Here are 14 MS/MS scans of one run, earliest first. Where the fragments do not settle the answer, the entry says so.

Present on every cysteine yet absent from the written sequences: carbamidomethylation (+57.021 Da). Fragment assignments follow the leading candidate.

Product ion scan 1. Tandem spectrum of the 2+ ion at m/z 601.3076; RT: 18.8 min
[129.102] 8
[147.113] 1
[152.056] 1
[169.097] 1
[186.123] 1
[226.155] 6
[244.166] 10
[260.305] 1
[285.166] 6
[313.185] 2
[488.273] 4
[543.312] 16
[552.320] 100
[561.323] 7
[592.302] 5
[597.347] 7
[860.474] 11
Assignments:
147.11 y_1 +K
244.17 y_2 +P
285.17 b_3 +AGR
597.35 b_6 +PSK
129.10 y_1-H2O
226.16 y_2-H2O
313.19 y_3-H3PO4
860.47 b_9-H3PO4
552.32 precursor-H3PO4^2
592.30 precursor-H2O^2
Peptide call: AGRPSKPPS(ph)PK
Confidence: almost certain

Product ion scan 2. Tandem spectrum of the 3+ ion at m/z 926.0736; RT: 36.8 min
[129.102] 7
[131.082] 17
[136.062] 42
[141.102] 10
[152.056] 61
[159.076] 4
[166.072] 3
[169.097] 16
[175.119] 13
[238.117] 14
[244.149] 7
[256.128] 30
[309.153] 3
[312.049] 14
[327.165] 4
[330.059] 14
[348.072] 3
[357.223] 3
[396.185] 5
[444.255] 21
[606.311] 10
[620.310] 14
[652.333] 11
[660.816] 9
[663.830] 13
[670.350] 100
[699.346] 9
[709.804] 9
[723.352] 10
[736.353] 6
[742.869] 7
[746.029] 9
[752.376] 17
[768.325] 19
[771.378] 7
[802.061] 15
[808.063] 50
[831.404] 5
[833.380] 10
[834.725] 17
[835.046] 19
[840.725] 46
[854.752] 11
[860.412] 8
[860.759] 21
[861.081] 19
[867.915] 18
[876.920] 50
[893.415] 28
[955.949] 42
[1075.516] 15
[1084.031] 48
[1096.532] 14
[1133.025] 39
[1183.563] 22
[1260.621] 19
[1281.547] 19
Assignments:
175.12 y_1 +R
768.33 y_6
159.08 b_2 +SA
256.13 b_3 +P
327.17 b_4 +A
833.38 b_9
1260.62 b_14
699.35 b_15^2 +H
742.87 b_16^2 +S
357.22 y_3-H3PO4
444.26 y_4-H3PO4
670.35 y_6-H3PO4
1281.55 y_12-H3PO4
709.80 y_13-H3PO4^2
1133.03 y_22-H3PO4^2
238.12 b_3-H2O
309.15 b_4-H2O
396.19 b_5-H2O
955.95 b_21-H3PO4^2
131.08 a_2
893.42 precursor-H3PO4^3
Peptide call: SAPASPNHAGVLSAHSSGAQT(ph)PESLS(ph)R
Confidence: about even
Other contenders: SAPASPNHAGVLSAHSSGAQT(ph)PES(ph)LSR [less likely]
The site of the modification is ambiguous.

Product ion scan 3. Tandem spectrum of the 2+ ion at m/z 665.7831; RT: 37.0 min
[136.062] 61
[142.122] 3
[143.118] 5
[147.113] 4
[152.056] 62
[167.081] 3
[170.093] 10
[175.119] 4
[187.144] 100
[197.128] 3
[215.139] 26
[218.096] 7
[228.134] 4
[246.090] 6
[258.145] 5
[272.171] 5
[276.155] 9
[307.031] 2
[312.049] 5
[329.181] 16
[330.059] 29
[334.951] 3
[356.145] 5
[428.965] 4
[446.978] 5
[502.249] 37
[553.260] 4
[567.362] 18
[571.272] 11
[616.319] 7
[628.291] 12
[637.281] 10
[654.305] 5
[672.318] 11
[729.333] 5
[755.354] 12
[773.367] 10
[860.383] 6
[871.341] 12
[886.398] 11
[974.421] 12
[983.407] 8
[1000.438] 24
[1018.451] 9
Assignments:
147.11 y_1 +K
276.16 y_2 +E
502.25 y_4 +PE
871.34 y_7 +TTS(ph)
215.14 b_2 +TL
329.18 b_3 +N
258.15 y_2-H2O
571.27 y_5-H3PO4
672.32 y_6-H3PO4
773.37 y_7-H3PO4
1018.45 y_9-H3PO4
197.13 b_2-H2O
187.14 a_2
218.10 internal NM-CO
228.13 internal LN
246.09 internal NM
356.15 internal PEE
Peptide call: TLNMTTS(ph)PEEK
Confidence: highly likely

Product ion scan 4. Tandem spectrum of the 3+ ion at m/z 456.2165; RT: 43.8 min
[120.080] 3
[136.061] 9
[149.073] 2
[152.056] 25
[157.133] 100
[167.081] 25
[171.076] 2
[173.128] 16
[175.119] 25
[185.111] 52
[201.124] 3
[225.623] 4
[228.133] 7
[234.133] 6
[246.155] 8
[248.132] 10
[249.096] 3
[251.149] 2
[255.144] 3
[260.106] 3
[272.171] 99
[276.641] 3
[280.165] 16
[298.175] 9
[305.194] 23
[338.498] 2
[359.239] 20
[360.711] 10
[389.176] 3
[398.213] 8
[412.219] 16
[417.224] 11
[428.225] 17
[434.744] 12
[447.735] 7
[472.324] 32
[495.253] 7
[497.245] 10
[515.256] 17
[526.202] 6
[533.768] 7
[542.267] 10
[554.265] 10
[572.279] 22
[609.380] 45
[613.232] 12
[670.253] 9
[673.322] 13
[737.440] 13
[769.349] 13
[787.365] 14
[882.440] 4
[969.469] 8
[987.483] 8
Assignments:
175.12 y_1 +R
272.17 y_2 +P
526.20 y_4 +SS(ph)
613.23 y_5 +S
670.25 y_6 +G
255.14 y_2-NH3
428.23 y_4-H3PO4
515.26 y_5-H3PO4
572.28 y_6-H3PO4
673.32 y_7-H3PO4
787.37 y_8-H3PO4
987.48 y_10-H3PO4
157.13 a_2
173.13 internal SL-CO
201.12 internal SL
228.13 internal LN
280.17 internal LPS-H2O
298.18 internal LPS
412.22 internal PSLN
Peptide call: ALPSLNTGSSS(ph)PR
Confidence: highly likely
Other contenders: ALPSLNTGSS(ph)SPR [less likely]
The site of the modification is ambiguous.

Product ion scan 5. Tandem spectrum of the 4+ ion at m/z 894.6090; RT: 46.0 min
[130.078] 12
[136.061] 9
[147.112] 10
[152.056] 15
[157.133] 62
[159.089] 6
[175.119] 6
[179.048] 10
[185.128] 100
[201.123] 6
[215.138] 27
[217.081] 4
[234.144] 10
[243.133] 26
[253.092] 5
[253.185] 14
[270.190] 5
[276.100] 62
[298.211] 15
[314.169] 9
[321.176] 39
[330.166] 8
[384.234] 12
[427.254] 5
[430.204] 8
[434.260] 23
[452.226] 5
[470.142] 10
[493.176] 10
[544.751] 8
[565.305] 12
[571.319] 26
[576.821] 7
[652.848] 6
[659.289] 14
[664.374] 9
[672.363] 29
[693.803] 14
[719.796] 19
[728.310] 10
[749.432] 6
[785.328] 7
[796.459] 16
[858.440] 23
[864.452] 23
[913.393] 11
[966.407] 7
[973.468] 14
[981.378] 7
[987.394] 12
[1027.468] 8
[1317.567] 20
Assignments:
147.11 y_1 +K
234.14 y_2 +S
321.18 y_3 +S
434.26 y_4 +L
571.32 y_5 +H
672.36 y_6 +T
858.44 y_7 +W
973.47 y_8 +D
544.75 y_9^2 +D
1317.57 y_12 +GGD
659.29 y_12^2
185.13 b_2 +IA
298.21 b_3 +L
427.25 b_4 +E
966.41 b_17^2
693.80 y_13-H3PO4^2
157.13 a_2
201.12 internal LS
215.14 internal LE-CO
217.08 internal ES
243.13 internal LE
276.10 internal QM(ox)
314.17 internal ALE
330.17 internal LES
430.20 internal SEGR
159.09 immonium W
Peptide call: IALESEGRPEEQM(ox)ESDNCS(ph)GGDDDWTHLSSK
Confidence: about even
Other contenders: IALESEGRPEEQM(ox)ES(ph)DNCSGGDDDWTHLSSK [less likely]; IALES(ph)EGRPEEQM(ox)ESDNCSGGDDDWTHLSSK [less likely]
The site of the modification is ambiguous.

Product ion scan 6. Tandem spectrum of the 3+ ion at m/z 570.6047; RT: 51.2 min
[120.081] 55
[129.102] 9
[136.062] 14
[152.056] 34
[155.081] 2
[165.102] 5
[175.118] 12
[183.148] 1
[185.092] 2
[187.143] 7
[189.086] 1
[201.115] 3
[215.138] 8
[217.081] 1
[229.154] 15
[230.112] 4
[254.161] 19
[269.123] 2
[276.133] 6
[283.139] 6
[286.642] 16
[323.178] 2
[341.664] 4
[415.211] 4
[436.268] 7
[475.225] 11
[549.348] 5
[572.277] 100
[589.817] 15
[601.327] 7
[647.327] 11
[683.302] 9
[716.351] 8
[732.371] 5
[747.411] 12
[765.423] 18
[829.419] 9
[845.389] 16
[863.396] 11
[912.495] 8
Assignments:
175.12 y_1 +R
475.23 y_4 +GNE
572.28 y_5 +P
286.64 y_5^2
254.16 b_2 +RP
647.33 b_5 +S(ph)LL
863.40 b_7 +SE
683.30 y_6-NH3
341.66 y_6-H2O^2
323.18 b_3-H3PO4
436.27 b_4-H3PO4
549.35 b_5-H3PO4
716.35 b_6-H2O
765.42 b_7-H3PO4
845.39 b_7-H2O
912.50 b_8-H3PO4
155.08 internal PG
189.09 internal SE-CO
217.08 internal SE
269.12 internal PGN
276.13 internal FQ
283.14 internal QPG
120.08 immonium F
Peptide call: RPS(ph)LLSEFQPGNER
Confidence: almost certain

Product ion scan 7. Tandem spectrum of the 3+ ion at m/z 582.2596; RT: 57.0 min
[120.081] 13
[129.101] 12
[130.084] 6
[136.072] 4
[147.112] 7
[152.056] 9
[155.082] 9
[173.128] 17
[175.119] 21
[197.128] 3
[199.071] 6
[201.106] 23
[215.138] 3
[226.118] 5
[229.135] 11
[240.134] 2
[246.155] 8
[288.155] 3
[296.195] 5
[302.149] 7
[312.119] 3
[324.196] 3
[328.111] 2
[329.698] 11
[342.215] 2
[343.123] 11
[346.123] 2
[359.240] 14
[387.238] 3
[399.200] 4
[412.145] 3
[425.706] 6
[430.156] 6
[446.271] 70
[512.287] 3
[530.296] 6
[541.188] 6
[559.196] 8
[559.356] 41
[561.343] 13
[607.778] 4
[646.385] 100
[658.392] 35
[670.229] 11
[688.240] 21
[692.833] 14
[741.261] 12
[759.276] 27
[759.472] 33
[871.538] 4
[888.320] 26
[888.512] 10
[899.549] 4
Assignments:
175.12 y_1 +R
246.16 y_2 +A
359.24 y_3 +L
446.27 y_4 +S
559.36 y_5 +L
646.39 y_6 +S
759.47 y_7 +L
888.51 y_8 +E
342.22 y_3-NH3
343.12 b_4-H3PO4
430.16 b_5-H3PO4
559.20 b_6-H3PO4
688.24 b_7-H3PO4
759.28 b_8-H3PO4
888.32 b_9-H3PO4
288.16 internal SLS
328.11 internal ESE-H2O
346.12 internal ESE
Peptide call: S(ph)GSESEEAELSLSLAR
Confidence: about even
Other contenders: SGS(ph)ESEEAELSLSLAR [less likely]; SGSES(ph)EEAELSLSLAR [less likely]
The site of the modification is ambiguous.

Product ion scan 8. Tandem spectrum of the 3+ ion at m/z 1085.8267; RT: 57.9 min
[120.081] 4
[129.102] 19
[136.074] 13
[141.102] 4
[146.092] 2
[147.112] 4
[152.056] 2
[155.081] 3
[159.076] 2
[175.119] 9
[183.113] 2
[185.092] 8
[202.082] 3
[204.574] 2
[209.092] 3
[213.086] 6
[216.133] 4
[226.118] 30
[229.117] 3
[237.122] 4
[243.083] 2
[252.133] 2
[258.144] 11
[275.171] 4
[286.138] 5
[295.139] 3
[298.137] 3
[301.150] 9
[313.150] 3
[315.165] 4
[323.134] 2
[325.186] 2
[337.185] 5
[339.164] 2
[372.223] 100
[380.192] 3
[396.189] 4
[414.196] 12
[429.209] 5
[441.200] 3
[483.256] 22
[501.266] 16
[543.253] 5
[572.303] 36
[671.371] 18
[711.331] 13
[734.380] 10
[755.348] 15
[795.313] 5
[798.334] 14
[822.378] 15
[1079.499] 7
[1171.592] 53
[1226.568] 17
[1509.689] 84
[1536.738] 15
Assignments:
147.11 y_1 +K
275.17 y_2 +Q
372.22 y_3 +P
501.27 y_4 +E
572.30 y_5 +A
671.37 y_6 +V
1171.59 y_11
1536.74 y_14 +TTY
301.15 b_3 +TAQ
429.21 b_4 +Q
543.25 b_5 +N
129.10 y_1-H2O
258.14 y_2-NH3
483.26 y_4-H2O
155.08 b_2-H2O
798.33 b_8-H3PO4
202.08 internal SN
226.12 internal PQ
229.12 internal LD
286.14 internal GLD
298.14 internal PEA
315.17 internal SNL
414.20 internal QGLD
136.07 immonium Y
Peptide call: TAQQNGDT(ph)PEAQGLDITTYGESNLVAEPQK
Confidence: highly likely

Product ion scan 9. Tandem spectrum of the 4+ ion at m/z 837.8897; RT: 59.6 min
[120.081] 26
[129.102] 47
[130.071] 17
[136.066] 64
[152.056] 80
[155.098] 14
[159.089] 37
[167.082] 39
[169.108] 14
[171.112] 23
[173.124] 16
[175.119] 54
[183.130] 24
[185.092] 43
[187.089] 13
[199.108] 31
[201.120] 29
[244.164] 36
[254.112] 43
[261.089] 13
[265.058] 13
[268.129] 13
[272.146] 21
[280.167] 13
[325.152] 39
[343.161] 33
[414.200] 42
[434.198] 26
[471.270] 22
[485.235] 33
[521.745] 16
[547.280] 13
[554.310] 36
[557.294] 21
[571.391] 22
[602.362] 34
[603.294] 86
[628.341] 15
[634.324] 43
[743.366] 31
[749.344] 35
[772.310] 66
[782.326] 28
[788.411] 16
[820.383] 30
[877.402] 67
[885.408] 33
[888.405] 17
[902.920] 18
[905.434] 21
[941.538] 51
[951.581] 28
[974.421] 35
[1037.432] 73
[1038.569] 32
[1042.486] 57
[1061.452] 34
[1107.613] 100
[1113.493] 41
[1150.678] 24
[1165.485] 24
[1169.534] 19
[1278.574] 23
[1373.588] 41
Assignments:
175.12 y_1 +R
571.39 y_5
941.54 y_9
471.27 y_9^2
603.29 y_11^2 +PS(ph)
772.31 b_7
885.41 b_8 +I
1113.49 b_11 +NGG
1373.59 b_13 +ME
1107.61 y_11-H3PO4
554.31 y_11-H3PO4^2
434.20 b_8-H2O^2
343.16 internal NDI
Peptide call: RDPSSNDINGGMEPTPSTVSTPS(ph)PSADLLGLR
Confidence: highly likely

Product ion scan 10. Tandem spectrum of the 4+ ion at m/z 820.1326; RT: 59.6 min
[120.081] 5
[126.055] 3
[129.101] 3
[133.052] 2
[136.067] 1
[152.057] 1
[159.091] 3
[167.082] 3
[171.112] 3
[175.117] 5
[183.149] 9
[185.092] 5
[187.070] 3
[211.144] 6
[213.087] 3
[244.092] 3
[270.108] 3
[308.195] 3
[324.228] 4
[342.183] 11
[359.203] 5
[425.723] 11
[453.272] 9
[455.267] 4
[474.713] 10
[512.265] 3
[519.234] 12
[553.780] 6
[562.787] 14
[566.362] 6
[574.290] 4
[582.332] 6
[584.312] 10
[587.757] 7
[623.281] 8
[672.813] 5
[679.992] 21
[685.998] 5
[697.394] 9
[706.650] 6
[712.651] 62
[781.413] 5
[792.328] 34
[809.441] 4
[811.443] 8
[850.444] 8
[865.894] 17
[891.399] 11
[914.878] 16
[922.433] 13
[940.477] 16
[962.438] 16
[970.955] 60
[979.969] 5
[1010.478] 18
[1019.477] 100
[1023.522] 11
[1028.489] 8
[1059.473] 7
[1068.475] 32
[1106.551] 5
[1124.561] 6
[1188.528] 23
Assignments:
175.12 y_1 +R
359.20 y_3 +PS
519.23 y_4 +C
792.33 y_7 +GSE
891.40 y_8 +V
962.44 y_9 +A
1188.53 y_11 +PE
914.88 y_16^2
1068.48 y_19^2 +PPL
712.65 y_19^3
342.18 b_3 +MPL
455.27 b_4 +L
584.31 b_5 +E
697.39 b_6 +L
811.44 b_8 +GG
940.48 b_9 +E
865.89 y_16-H3PO4^2
922.43 y_17-H3PO4^2
970.96 y_18-H3PO4^2
1019.48 y_19-H3PO4^2
1059.47 y_19-H2O^2
1023.52 b_10-H2O
1124.56 b_11-H2O
167.08 internal PS-H2O
171.11 internal LG
183.15 internal PL-CO
185.09 internal PS
187.07 internal GE
211.14 internal PL
244.09 internal GGE
308.20 internal PPL
324.23 internal PLL
453.27 internal PLLE
Peptide call: MPLLELGGETTPPLSTERS(ph)PEAVGSECPSR
Confidence: more likely than not
Other contenders: MPLLELGGETTPPLS(ph)TERSPEAVGSECPSR [less likely]; MPLLELGGETTPPLST(ph)ERSPEAVGSECPSR [less likely]
The site of the modification is ambiguous.

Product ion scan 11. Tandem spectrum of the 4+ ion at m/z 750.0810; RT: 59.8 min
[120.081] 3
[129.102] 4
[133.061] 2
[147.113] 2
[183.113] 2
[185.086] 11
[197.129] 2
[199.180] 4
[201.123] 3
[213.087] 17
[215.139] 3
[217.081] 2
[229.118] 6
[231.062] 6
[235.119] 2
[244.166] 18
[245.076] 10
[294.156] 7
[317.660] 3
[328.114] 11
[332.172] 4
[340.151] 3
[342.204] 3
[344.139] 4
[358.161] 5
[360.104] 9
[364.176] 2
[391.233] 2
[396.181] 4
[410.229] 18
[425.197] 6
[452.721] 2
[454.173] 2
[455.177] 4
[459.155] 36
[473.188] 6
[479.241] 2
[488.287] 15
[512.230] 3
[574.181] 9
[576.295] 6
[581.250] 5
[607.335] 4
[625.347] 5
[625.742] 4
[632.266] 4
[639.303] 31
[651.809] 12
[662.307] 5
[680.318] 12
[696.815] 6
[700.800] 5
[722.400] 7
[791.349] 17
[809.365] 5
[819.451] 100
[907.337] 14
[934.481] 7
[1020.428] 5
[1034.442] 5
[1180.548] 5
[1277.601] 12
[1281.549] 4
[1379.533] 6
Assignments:
147.11 y_1 +K
244.17 y_2 +P
391.23 y_3 +F
488.29 y_4 +P
625.35 y_5 +H
722.40 y_6 +P
819.45 y_7 +P
410.23 y_7^2
934.48 y_8 +D
1180.55 y_10 +DM
1277.60 y_11 +P
639.30 y_11^2
696.82 y_12^2 +D
294.16 b_3 +VGH
425.20 b_4 +M
512.23 b_5 +S
907.34 b_8 +S(ph)VE
454.17 b_8^2
1020.43 b_9 +L
625.74 b_11^2 +DD
581.25 b_6-H3PO4
680.32 b_7-H3PO4
809.37 b_8-H3PO4
1281.55 b_12-H3PO4
129.10 a_2
201.12 internal VE-CO
213.09 internal DP
217.08 internal DE-CO
229.12 internal VE
231.06 internal DD
235.12 internal PH
245.08 internal DE
328.11 internal DPD
332.17 internal PPH
340.15 internal ELD-H2O
342.20 internal VEL
358.16 internal ELD
360.10 internal DDE
459.16 internal DPDM
473.19 internal ELDD
479.24 internal PHPF
576.30 internal PPHPF
120.08 immonium F
Peptide call: VGHMSS(ph)VELDDELLDPDMDPPHPFPK
Confidence: highly likely
Other contenders: VGHMS(ph)SVELDDELLDPDMDPPHPFPK [less likely]
The site of the modification is ambiguous.

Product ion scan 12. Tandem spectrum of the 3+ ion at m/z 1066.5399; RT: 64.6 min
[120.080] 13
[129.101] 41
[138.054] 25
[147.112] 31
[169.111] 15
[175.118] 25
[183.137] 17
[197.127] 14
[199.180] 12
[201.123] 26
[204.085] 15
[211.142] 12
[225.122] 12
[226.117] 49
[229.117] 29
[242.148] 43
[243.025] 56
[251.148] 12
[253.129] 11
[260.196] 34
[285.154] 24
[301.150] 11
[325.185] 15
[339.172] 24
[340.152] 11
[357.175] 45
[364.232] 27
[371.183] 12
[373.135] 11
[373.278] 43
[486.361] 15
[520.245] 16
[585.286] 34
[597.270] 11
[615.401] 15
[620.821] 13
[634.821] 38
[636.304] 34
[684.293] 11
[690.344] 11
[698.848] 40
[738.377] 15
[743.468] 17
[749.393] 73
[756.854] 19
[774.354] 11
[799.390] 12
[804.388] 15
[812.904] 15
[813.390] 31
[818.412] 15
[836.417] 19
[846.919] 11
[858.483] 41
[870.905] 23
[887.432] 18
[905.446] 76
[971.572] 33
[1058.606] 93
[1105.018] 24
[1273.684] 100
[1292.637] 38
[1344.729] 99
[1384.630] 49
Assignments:
147.11 y_1 +K
260.20 y_2 +L
373.28 y_3 +L
486.36 y_4 +I
615.40 y_5 +E
743.47 y_6 +Q
858.48 y_7 +D
971.57 y_8 +L
1058.61 y_9 +S
1273.68 y_11 +SQ
1344.73 y_12 +A
242.15 b_2 +LQ
636.30 b_5 +EQH
749.39 b_6 +L
836.42 b_7 +S
1384.63 b_12
756.85 b_13^2 +Q
813.39 b_14^2 +L
870.91 b_15^2 +D
129.10 y_1-H2O
225.12 b_2-NH3
818.41 b_7-H2O
905.45 b_8-H3PO4
684.29 b_12-NH3^2
804.39 b_14-H2O^2
1105.02 b_20-H2O^2
201.12 internal LS
226.12 internal PQ
229.12 internal LD
251.15 internal HL
285.15 internal QGV
357.18 internal QLD
373.14 internal DQE
Peptide call: LQEQHLSS(ph)PQGVQLDIASQSLDQEILLK
Confidence: highly likely

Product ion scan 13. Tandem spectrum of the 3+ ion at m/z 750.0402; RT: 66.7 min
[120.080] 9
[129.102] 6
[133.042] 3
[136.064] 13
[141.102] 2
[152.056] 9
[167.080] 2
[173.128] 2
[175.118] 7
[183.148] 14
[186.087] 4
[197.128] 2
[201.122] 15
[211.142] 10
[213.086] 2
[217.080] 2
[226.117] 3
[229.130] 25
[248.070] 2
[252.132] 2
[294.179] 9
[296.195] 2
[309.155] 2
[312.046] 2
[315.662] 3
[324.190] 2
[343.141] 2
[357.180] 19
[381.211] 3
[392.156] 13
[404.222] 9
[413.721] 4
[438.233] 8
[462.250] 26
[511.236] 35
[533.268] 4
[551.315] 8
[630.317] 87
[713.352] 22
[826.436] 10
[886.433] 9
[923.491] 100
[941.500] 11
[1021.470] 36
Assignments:
175.12 y_1 +R
404.22 y_3 +TQ
533.27 y_4 +E
630.32 y_5 +P
315.66 y_5^2
1021.47 y_8 +PLT(ph)
511.24 y_8^2
713.35 y_6-H3PO4
357.18 y_6-H3PO4^2
826.44 y_7-H3PO4
413.72 y_7-H3PO4^2
923.49 y_8-H3PO4
462.25 y_8-H3PO4^2
324.19 b_3-H2O
381.21 b_4-H2O
438.23 b_5-H2O
551.32 b_6-H2O
201.12 a_2
183.15 internal IP-CO
186.09 internal AN
211.14 internal IP
248.07 internal CS
392.16 internal PLT(ph)
133.04 immonium C(cam)
Peptide call: EVIGGLCSLANIPLT(ph)PETQR
Confidence: highly likely

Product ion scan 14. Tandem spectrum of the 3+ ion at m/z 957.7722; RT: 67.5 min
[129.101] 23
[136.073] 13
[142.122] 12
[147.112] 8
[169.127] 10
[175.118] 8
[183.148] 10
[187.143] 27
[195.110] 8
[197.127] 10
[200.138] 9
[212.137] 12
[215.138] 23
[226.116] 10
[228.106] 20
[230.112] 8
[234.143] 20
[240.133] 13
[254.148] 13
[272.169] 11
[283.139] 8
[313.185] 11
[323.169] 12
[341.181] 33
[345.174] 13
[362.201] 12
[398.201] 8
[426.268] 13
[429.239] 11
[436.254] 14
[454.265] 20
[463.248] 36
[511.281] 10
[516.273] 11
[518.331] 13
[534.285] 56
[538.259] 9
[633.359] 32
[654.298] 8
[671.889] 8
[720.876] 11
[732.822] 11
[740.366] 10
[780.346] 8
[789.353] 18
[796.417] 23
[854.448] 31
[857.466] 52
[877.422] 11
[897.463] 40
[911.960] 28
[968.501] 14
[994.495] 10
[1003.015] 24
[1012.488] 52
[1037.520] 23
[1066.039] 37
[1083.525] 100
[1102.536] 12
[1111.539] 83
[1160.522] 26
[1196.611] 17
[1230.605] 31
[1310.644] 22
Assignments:
147.11 y_1 +K
234.14 y_2 +S
362.20 y_3 +Q
463.25 y_4 +T
534.29 y_5 +A
633.36 y_6 +V
796.42 y_7 +Y
897.46 y_8 +T
1012.49 y_9 +D
1083.53 y_10 +A
1196.61 y_11 +I
1310.64 y_12 +N
854.45 y_15^2 +RLQ
911.96 y_16^2 +D
968.50 y_17^2 +I
1160.52 y_20^2 +GCS(ph)
215.14 b_2 +LT
129.10 y_1-H2O
345.17 y_3-NH3
516.27 y_5-H2O
1003.02 y_18-H3PO4^2
1111.54 y_20-H3PO4^2
197.13 b_2-H2O
254.15 b_3-H2O
341.18 b_4-H3PO4
454.27 b_5-H3PO4
511.28 b_6-H3PO4
789.35 b_14-H3PO4^2
187.14 a_2
230.11 internal TQ
136.07 immonium Y
Peptide call: LTGS(ph)LGCS(ph)IDRLQNIADTYVATQSK
Confidence: highly likely
Other contenders: LT(ph)GSLGCS(ph)IDRLQNIADTYVATQSK [less likely]
The site of the modification is ambiguous.

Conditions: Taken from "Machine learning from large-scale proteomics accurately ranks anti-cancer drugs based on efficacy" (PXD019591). Sampled organism(s): Homo sapiens. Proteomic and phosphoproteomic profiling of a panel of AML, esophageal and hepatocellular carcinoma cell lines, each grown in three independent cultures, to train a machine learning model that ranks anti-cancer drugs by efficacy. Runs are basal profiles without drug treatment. Recorded for this sample: material: cancer cell line. For digestion, trypsin was used. Acquisition was done on Q Exactive Plus.